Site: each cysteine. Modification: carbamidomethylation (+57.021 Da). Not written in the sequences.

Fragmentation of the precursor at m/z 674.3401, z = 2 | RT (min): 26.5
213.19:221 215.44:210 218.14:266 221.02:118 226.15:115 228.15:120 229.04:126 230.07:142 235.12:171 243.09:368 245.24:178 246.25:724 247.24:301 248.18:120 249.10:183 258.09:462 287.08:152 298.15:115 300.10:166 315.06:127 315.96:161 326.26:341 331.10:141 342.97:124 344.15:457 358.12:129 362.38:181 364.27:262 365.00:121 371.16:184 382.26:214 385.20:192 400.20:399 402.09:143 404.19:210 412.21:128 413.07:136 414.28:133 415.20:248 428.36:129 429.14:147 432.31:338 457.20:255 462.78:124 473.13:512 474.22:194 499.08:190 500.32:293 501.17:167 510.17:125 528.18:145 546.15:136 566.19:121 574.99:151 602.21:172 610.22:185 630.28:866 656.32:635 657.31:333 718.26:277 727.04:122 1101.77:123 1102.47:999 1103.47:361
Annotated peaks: y2 246.25, y6 718.26, b3 402.09, b5 630.28, b3-NH3 385.20, a2 218.14, b2-H2O or y2-H2O 228.15, b2-NH3 or y2-NH3 229.04, y9 or b9 1102.47
Candidates, best first:
1) MNRVEPPYDVK - almost certain, 99%
Chemical formula: C59H94N16O18S | Theoretical neutral mass: 1346.6653 Da | Precursor error: +0.3 ppm | Share of listed intensity explained: 24% | Cleavages seen: 3 of 10 | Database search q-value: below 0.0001 | From protein: DNA-binding transcriptional repressor ScoC (hpr, P11065) | Position in protein: 1-11 | Species: Bacillus subtilis

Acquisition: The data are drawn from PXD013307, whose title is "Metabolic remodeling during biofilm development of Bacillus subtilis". Material from Bacillus subtilis subsp. subtilis NCIB 3610 = ATCC 6051 = DSM 10 was analysed. Sample details: strain: NCIB 3610; material: pellicle biofilm cells; time: 28 h. Protein digestion was performed with trypsin. Dissociation method: HCD. Fragment m/z values are accurate only to about 0.5.